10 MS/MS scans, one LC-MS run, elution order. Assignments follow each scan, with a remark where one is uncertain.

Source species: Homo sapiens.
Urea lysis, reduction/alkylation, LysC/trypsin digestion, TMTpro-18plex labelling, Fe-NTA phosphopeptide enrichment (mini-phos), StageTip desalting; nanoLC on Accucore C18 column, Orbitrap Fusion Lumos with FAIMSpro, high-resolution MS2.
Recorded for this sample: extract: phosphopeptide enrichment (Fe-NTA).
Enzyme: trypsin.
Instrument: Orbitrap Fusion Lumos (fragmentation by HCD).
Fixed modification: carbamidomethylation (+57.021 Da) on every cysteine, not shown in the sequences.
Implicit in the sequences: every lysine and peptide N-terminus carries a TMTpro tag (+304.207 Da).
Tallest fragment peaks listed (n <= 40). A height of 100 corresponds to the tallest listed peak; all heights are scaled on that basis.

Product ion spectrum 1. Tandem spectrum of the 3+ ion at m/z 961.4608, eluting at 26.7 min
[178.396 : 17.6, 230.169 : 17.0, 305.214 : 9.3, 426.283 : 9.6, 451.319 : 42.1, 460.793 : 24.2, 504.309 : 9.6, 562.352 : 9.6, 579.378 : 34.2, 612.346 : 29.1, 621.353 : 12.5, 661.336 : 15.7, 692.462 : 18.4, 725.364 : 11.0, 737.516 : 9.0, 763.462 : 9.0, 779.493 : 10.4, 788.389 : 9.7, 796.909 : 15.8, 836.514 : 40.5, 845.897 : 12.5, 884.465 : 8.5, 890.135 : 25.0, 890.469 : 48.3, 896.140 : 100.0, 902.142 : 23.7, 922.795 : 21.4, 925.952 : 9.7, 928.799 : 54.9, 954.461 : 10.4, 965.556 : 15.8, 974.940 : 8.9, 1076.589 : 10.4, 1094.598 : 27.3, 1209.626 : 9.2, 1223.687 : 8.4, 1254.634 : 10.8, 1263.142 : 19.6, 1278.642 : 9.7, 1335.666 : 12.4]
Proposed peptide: KNS[+79.9663]STDQGS[+79.9663]DEEGSLQK
P(correct): 90%
Runners-up: KNSS[+79.9663]TDQGS[+79.9663]DEEGSLQK (5%)
Chemical formula: C94[13C]21H193N25[15N]6O49P2
Share of listed intensity explained: 56%
Interpreted peaks (best match):
928.80 → p-H3PO4+++
451.32 → y(1)+
836.51 → y(5)+
579.38 → y(2)+
612.35 → b(6)-H3PO4++
1094.60 → y(7)+
460.79 → b(3)-H3PO4++
692.46 → y(3)+
965.56 → y(6)+
661.34 → b(6)++
845.90 → b(10)-H3PO4++
1335.67 → y(10)-H3PO4+
725.36 → b(7)++
779.49 → y(4)+
1076.59 → y(7)-H2O+
1278.64 → y(9)-H3PO4+
788.39 → b(9)-H3PO4++
562.35 → y(2)-NH3+
426.28 → b(2)++
504.31 → b(4)-H3PO4++
305.21 → tag ion
1209.63 → y(8)+
737.52 → b(1)+
974.94 → b(12)-H3PO4++
1223.69 → b(6)-H3PO4+

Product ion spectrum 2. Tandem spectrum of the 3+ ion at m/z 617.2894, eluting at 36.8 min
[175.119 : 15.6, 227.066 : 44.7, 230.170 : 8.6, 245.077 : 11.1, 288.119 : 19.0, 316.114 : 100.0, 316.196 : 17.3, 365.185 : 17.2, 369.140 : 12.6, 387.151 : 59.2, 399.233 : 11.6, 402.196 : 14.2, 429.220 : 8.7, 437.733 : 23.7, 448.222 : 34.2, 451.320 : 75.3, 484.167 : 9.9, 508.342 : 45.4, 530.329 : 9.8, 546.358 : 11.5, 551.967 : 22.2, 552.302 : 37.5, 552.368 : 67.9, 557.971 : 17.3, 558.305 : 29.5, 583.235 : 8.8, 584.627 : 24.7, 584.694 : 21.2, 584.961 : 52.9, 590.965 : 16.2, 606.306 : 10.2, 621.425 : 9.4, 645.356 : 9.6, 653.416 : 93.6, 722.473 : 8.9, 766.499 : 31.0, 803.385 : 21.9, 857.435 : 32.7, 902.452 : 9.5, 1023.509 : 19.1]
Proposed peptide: TRS[+79.9663]PS[+79.9663]PDDILER
P(correct): 80%
Runners-up: T[+79.9663]RSPS[+79.9663]PDDILER (10%)
Interpreted peaks (best match):
448.22 → b(5)-H3PO4++
857.44 → y(7)+
584.63 → p-H3PO4+++
1023.51 → y(9)-H3PO4+
316.20 → b(3)-H3PO4++
365.19 → b(3)++
175.12 → y(1)+
399.23 → y(3)-H2O+
530.33 → y(4)+
645.36 → y(5)+
429.22 → y(7)++

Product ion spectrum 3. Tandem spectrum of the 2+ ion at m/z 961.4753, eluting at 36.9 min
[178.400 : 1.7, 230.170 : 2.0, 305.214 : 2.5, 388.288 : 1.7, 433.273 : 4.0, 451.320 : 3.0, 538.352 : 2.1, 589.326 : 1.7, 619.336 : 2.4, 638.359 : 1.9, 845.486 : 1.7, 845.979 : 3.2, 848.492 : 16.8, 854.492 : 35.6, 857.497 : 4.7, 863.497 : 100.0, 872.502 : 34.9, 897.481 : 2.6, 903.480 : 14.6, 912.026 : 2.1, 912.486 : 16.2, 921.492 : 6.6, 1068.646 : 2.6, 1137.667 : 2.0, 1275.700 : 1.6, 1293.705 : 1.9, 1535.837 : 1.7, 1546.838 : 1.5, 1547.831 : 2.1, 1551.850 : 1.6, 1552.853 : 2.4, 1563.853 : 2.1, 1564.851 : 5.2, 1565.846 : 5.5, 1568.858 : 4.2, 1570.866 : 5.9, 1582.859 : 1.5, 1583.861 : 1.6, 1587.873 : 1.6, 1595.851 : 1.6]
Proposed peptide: QS[+79.9663]SS[+79.9663]RFNLSK
P(correct): 55%
Runners-up: QSS[+79.9663]S[+79.9663]RFNLSK (35%)
Interpreted peaks (best match):
912.49 → p-H3PO4++
433.27 → b(1)+
451.32 → y(1)+
1068.65 → y(6)+
305.21 → tag ion
538.35 → y(2)+
1137.67 → y(7)-H3PO4+
589.33 → b(3)-H3PO4+

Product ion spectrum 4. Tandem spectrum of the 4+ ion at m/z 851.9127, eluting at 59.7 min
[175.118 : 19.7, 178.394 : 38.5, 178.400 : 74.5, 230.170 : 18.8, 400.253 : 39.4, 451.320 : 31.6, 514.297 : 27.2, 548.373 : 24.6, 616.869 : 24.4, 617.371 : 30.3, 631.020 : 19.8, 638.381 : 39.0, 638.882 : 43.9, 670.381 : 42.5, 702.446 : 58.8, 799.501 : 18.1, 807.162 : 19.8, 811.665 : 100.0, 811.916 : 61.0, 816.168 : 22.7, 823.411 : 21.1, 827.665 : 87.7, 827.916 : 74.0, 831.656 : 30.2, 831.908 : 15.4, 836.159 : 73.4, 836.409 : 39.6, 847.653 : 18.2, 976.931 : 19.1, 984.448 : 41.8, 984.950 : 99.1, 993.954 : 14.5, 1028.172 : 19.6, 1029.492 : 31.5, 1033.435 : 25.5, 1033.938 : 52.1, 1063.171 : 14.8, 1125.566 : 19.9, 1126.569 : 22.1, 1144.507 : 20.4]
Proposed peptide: VSM[+15.9949]GKPDPLRDS[+79.9663]GTDDQEEEPLER
P(correct): 40%
Runners-up: VSM[+15.9949]GKPDPLRDSGT[+79.9663]DDQEEEPLER (15%)
Interpreted peaks (best match):
1033.94 → y(17)++ iso1
670.38 → b(7)++
984.45 → y(17)-H3PO4++
514.30 → y(4)+
1033.44 → y(17)++
1144.51 → y(9)+
175.12 → y(1)+
847.65 → p-NH3++++

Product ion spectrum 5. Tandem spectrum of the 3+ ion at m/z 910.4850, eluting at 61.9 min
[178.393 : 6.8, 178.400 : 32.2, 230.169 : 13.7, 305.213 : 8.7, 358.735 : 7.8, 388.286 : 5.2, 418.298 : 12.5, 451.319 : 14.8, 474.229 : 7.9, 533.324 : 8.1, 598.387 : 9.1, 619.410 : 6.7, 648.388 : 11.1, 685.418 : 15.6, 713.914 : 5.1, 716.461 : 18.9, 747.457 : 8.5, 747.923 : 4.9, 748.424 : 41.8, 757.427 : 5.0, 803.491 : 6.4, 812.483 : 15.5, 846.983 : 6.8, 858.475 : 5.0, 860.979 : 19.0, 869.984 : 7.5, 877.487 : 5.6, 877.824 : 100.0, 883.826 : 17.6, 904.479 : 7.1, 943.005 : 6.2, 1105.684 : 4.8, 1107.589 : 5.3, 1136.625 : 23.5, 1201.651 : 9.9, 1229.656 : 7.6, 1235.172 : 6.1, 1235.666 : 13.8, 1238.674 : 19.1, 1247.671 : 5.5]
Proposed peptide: ITEVSCKS[+79.9663]PQPESFK
P(correct): 98%
Chemical formula: C99[13C]21H197N22[15N]6O38PS
Share of listed intensity explained: 54%
Interpreted peaks:
877.82 → p-H3PO4+++
748.42 → b(8)-H3PO4++
1136.63 → y(7)+
860.98 → b(10)-H3PO4++
685.42 → y(3)+
451.32 → y(1)+
418.30 → b(1)+
648.39 → b(3)+
598.39 → y(2)+
305.21 → tag ion
747.46 → b(4)+
904.48 → p-H2O+++
943.01 → y(11)-H3PO4++
1107.59 → y(14)-H3PO4++
713.91 → b(7)++

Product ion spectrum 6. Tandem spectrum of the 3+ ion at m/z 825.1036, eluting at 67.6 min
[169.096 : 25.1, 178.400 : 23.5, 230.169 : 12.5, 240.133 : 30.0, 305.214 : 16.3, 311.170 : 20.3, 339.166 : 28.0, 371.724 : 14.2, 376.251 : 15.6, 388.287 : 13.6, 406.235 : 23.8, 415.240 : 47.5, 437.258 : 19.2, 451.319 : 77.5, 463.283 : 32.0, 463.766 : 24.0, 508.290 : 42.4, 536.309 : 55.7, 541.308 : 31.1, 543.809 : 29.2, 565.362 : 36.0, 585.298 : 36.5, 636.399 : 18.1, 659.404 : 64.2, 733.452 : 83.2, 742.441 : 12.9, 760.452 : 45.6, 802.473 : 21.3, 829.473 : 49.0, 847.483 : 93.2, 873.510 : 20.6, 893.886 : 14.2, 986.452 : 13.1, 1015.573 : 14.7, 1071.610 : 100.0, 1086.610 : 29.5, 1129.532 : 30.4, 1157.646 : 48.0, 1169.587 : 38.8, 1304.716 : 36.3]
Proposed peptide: ASPVTSPAAAFPTAS[+79.9663]PANK
P(correct): 99%
Chemical formula: C95[13C]14H176N23[15N]4O35P
Share of listed intensity explained: 75%
Interpreted peaks:
1071.61 → y(8)-H3PO4+
847.48 → b(6)+
733.45 → y(4)+
451.32 → y(1)+
659.40 → b(4)+
536.31 → y(8)-H3PO4++
829.47 → b(6)-H2O+
1157.65 → b(10)+
760.45 → b(5)+
1169.59 → y(8)+
585.30 → y(8)++
1304.72 → b(11)+
565.36 → y(2)+
463.28 → b(2)+
240.13 → internal-PAA
1086.61 → b(9)+
169.10 → internal-PA
802.47 → y(5)-H3PO4+
873.51 → y(6)-H3PO4+
311.17 → internal-PAAA
437.26 → y(6)-H3PO4++
636.40 → y(3)+
305.21 → tag ion
376.25 → b(1)+
1015.57 → b(8)+
742.44 → b(5)-H2O+

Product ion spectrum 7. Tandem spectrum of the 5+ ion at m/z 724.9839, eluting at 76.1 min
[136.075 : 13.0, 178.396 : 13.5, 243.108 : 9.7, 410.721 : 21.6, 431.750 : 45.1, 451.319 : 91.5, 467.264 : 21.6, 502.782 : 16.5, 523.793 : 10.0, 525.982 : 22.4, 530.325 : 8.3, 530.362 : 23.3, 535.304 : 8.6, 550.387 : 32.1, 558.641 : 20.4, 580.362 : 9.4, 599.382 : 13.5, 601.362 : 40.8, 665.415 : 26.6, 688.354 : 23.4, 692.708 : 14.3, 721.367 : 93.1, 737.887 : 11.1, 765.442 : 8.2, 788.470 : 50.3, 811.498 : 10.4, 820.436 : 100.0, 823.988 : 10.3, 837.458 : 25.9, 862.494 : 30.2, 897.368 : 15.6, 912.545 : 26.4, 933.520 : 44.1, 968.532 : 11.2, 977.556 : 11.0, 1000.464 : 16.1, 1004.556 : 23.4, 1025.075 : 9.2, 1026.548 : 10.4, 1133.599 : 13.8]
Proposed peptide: TEADVLAENQVLDSSAPKS[+79.9663]PSQDVK
P(correct): 90%
Runners-up: TEADVLAENQVLDSSAPKSPS[+79.9663]QDVK (10%)
Chemical formula: C134[13C]21H258N33[15N]6O56P
Share of listed intensity explained: 69%
Interpreted peaks (best match):
820.44 → b(5)+
721.37 → b(4)+
451.32 → y(1)+
788.47 → y(9)-H3PO4++
431.75 → y(5)-H2O++
933.52 → b(6)+
550.39 → y(2)+
862.49 → y(5)-H2O+
665.42 → y(3)+
837.46 → y(9)++
1004.56 → b(7)+
530.36 → internal-PK
558.64 → y(9)+++
1133.60 → b(8)+
968.53 → y(13)-H3PO4++
977.56 → y(6)+
823.99 → y(10)-H3PO4++
523.79 → y(7)-H3PO4++
243.11 → internal-NQ
1025.08 → y(14)-H3PO4++
535.30 → b(2)+

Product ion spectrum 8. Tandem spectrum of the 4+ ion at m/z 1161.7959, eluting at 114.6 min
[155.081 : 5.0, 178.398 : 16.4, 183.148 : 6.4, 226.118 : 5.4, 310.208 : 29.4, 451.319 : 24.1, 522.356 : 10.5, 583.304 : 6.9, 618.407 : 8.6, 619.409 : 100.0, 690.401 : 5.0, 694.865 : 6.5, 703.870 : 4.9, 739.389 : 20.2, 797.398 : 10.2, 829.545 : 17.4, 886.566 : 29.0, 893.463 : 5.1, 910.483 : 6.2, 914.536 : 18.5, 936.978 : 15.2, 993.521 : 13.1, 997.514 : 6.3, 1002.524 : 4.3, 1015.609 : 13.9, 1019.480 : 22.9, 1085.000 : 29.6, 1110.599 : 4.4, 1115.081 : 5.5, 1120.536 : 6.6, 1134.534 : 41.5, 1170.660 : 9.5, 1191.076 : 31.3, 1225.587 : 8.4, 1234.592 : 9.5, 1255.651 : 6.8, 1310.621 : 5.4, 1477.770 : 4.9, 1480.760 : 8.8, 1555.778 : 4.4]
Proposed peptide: YDVDLSLTTQDTEHDMVISTS[+79.9663]PSGGS[+79.9663]EADIEGPLPAK
P(correct): 30%
Runners-up: YDVDLSLTTQDTEHDMVISTS[+79.9663]PS[+79.9663]GGSEADIEGPLPAK (25%); YDVDLSLTTQDTEHDMVIST[+79.9663]S[+79.9663]PSGGSEADIEGPLPAK (10%); YDVDLSLTTQDTEHDMVISTSPS[+79.9663]GGS[+79.9663]EADIEGPLPAK (5%)
Interpreted peaks (best match):
619.41 → y(3)+
1134.53 → b(17)++
1191.08 → b(18)++
1085.00 → b(16)++
310.21 → y(3)++
886.57 → y(6)+
451.32 → y(1)+
1019.48 → b(15)++
829.55 → y(5)+
1015.61 → y(7)+
522.36 → y(2)+
797.40 → b(4)+
1234.59 → b(19)++
1225.59 → b(19)-H2O++
583.30 → b(2)+
997.51 → b(6)+
910.48 → b(5)+
155.08 → internal-GP
1110.60 → b(7)+
1555.78 → b(11)+

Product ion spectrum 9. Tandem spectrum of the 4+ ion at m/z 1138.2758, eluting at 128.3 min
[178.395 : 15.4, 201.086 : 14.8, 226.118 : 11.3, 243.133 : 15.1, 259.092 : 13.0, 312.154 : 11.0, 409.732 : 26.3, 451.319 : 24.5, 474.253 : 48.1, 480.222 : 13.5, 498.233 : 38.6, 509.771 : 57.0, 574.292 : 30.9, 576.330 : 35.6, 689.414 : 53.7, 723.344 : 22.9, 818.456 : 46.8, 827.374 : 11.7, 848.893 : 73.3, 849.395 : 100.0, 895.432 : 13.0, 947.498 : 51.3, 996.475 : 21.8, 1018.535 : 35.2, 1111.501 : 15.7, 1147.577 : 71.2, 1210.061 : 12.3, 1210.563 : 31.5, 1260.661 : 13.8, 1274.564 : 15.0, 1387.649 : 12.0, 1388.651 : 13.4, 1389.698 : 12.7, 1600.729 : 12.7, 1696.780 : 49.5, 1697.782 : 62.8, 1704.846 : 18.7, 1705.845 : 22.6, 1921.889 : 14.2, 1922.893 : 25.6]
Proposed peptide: EAALEEAELESLDPMTPGPYT[+79.9663]PQPPDLYDTNTSLSMSR
P(correct): 65%
Runners-up: EAALEEAELESLDPMT[+79.9663]PGPYTPQPPDLYDTNTSLSMSR (20%)
Interpreted peaks (best match):
849.40 → y(15)++ iso1
848.89 → y(15)++
1147.58 → b(8)+
1697.78 → y(15)+ iso1
689.41 → b(4)+
947.50 → b(6)+
1696.78 → y(15)+
818.46 → b(5)+
576.33 → b(3)+
1018.54 → b(7)+
1210.56 → y(22)-H3PO4++ iso1
1922.89 → y(17)+ iso1
1705.85 → b(13)+ iso1
996.48 → y(9)+
1704.85 → b(13)+
1111.50 → y(10)+
243.13 → internal-LE
1274.56 → y(11)+
201.09 → internal-EA
1921.89 → y(17)+
1260.66 → b(9)+
480.22 → y(4)+
1388.65 → y(12)+ iso1
259.09 → internal-EE
895.43 → y(8)+
1389.70 → b(10)+
1210.06 → y(22)-H3PO4++
1387.65 → y(12)+
226.12 → internal-PQ

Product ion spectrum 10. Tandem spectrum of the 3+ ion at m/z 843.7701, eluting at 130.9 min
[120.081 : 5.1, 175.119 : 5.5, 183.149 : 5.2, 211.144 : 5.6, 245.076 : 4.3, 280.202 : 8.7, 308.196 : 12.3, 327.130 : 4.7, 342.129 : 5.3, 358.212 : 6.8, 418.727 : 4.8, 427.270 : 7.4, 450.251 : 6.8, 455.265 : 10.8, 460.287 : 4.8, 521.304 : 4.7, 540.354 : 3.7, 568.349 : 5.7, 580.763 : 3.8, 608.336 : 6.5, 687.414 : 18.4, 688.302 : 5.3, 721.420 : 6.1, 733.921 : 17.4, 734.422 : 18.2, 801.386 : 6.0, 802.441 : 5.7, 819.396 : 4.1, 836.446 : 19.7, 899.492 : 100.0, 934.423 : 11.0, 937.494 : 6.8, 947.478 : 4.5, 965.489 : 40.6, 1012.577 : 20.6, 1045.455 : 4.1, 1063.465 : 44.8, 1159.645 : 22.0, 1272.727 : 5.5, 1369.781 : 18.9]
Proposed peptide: S[+79.9663]FSLDEPPLFIPDNIATIR
P(correct): 95%
Chemical formula: C107[13C]7H179N24[15N]2O36P
Share of listed intensity explained: 92%
Interpreted peaks:
899.49 → y(8)+
1063.47 → b(6)+
965.49 → b(6)-H3PO4+
1159.65 → y(10)+
1012.58 → y(9)+
836.45 → b(5)-H3PO4+
1369.78 → y(12)+
687.41 → y(6)+
734.42 → y(13)++ iso1
733.92 → y(13)++
308.20 → internal-PPL
934.42 → b(5)+
455.27 → internal-PPLF
450.25 → y(8)++
358.21 → internal-PLF
608.34 → b(3)-H3PO4+
721.42 → b(4)-H3PO4+
801.39 → b(4)-H2O+
568.35 → internal-PPLFI
802.44 → y(7)+
211.14 → internal-PL
175.12 → y(1)+
1272.73 → y(11)+
688.30 → b(3)-H2O+
342.13 → internal-DEP
183.15 → internal-PL-CO
120.08 → imm. F
460.29 → y(4)+
327.13 → internal-PDN
521.30 → b(2)-H3PO4+
245.08 → internal-DE
819.40 → b(4)+
1045.46 → b(6)-H2O+